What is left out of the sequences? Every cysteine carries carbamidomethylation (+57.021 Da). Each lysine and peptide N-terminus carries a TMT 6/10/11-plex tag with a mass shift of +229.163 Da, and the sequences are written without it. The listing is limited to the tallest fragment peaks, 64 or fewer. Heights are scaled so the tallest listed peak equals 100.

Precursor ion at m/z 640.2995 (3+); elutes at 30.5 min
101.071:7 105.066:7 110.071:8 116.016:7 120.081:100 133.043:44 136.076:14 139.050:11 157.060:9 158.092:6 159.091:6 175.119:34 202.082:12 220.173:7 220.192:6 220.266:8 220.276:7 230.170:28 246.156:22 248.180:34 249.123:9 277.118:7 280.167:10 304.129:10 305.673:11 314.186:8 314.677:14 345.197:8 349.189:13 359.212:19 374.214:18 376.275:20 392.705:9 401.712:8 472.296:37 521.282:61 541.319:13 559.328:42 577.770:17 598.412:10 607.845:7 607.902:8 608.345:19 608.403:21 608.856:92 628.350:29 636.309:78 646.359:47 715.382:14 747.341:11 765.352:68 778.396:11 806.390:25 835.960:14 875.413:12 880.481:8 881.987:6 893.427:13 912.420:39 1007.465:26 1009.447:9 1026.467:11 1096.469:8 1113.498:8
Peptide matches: {"EISSCSNFEDFQAR": 0.99}
Molecular formula: C78[13C]4H124N21[15N]O29S; Matched intensity: 65%; Organism: Oceanidesulfovibrio marinus; Measured neutral mass: 1917.877 Da; Stretches of unproven order: none
Marked peaks: 101.071 (imm(Q)), 120.081 (imm(F)), 133.043 (imm(C(cam))), 158.092 (y1-NH3), 175.119 (y1), 202.082 (internal-SN), 230.170 (intact tag), 246.156 (y2), 249.123 (internal-FE-CO), 277.118 (internal-FE), 359.212 (b1), 374.214 (y3), 472.296 (b2), 521.282 (y4), 541.319 (b3-H2O), 559.328 (b3), 628.350 (b4-H2O), 636.309 (y5), 646.359 (b4), 747.341 (y6-H2O), 765.352 (y6), 778.396 (a5), 806.390 (b5), 875.413 (b6-H2O), 893.427 (b6), 912.420 (y7), 1007.465 (b7), 1026.467 (y8), 1096.469 (y9-NH3), 1113.498 (y9)

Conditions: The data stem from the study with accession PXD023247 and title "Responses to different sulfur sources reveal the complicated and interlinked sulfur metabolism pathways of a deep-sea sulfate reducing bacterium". In terms of species, the sample is from Oceanidesulfovibrio marinus. The protein sample was treated with trypsin for digestion. Mass spectrometer: Q Exactive Plus. Fragmentation method: HCD.